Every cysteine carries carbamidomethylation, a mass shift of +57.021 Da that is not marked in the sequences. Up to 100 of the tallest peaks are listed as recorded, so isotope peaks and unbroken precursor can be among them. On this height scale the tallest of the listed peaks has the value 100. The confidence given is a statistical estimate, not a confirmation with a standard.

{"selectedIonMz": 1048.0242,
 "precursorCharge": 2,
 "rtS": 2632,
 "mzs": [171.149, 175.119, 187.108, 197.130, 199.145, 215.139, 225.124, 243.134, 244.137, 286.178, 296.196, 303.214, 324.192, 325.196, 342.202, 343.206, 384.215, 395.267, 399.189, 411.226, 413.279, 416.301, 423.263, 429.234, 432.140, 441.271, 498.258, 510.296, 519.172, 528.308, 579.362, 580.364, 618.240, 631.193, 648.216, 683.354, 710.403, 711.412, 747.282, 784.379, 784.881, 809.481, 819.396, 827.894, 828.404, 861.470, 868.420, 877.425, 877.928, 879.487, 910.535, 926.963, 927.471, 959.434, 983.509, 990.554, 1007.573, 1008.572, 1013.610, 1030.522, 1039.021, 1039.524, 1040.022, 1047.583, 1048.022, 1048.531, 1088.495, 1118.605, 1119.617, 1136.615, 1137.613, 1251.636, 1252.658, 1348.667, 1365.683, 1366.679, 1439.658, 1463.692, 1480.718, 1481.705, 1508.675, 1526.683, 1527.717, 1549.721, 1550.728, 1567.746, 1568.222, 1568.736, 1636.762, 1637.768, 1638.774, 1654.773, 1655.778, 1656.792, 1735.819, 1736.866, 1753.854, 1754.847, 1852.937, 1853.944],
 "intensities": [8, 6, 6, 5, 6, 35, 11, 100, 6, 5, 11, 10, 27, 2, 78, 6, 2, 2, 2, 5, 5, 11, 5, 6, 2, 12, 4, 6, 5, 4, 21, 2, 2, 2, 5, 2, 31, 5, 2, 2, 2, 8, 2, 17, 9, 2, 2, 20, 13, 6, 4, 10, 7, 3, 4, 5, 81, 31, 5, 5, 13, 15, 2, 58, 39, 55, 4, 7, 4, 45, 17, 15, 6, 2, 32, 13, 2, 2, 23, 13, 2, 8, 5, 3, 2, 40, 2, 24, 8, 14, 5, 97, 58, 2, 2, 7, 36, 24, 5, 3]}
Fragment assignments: 171.149 is internal VV-CO | 187.108 is internal VS | 199.145 is internal VV | 215.139 is a2 | 225.124 is b2-H2O | 243.134 is b2 | 244.137 is b2+i | 286.178 is internal VVS | 303.214 is y2 | 324.192 is b3-H2O | 325.196 is b3-H2O+i | 342.202 is b3 | 343.206 is b3+i | 413.279 is a4 | 416.301 is y3 | 423.263 is b4-H2O | 432.140 is internal SDND | 441.271 is b4 | 510.296 is b5-H2O | 528.308 is b5 | 579.362 is y4 | 580.364 is y4+i | 683.354 is y11^2 | 710.403 is y5 | 711.412 is y5+i | 784.379 is y13^2 | 784.881 is y13^2+i | 809.481 is y6 | 819.396 is y14-NH3^2 | 827.894 is y14^2 | 868.420 is y15-H2O^2 | 877.425 is y15^2 | 877.928 is y15^2+i | 910.535 is y7 | 926.963 is y16^2 | 927.471 is y16^2+i | 959.434 is b9 | 983.509 is y17^2 | 990.554 is y8-NH3 | 1007.573 is y8 | 1008.572 is y8+i | 1039.021 is precursor-H2O^2 | 1039.524 is precursor-H2O^2+i | 1040.022 is precursor-H2O^2+2i | 1048.022 is precursor^2 | 1048.531 is precursor^2+i | 1088.495 is b10 | 1118.605 is y9-H2O | 1119.617 is y9-H2O+i | 1136.615 is y9 | 1137.613 is y9+i | 1251.636 is y10 | 1348.667 is y11-NH3 | 1365.683 is y11 | 1366.679 is y11+i | 1463.692 is y12-NH3 | 1480.718 is y12 | 1549.721 is y13-H2O | 1550.728 is y13-H2O+i | 1567.746 is y13 | 1568.736 is y13+i | 1636.762 is y14-H2O | 1637.768 is y14-NH3 | 1638.774 is y14-NH3+i | 1654.773 is y14 | 1655.778 is y14+i | 1656.792 is y14+2i | 1735.819 is y15-H2O | 1753.854 is y15 | 1754.847 is y15+i | 1852.937 is y16 | 1853.944 is y16+i
Leading candidate: ELVVSSDNDEPTVMYLRK
P(correct): 99%
Formula: C90H147N23O32S | Precursor mass error: +1.7 ppm | Intensity explained: 87% | Bond coverage: 16 of 17 | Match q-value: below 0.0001 | Protein match: DNA-directed RNA polymerase subunit alpha (rpoA, Q0RRP3) | Organism: Frankia alni

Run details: Sample: Frankia alni ACN14a. Sample details: strain: ACN14a. Proteolytic enzyme: trypsin. The experiment used Q Exactive as its mass spectrometer.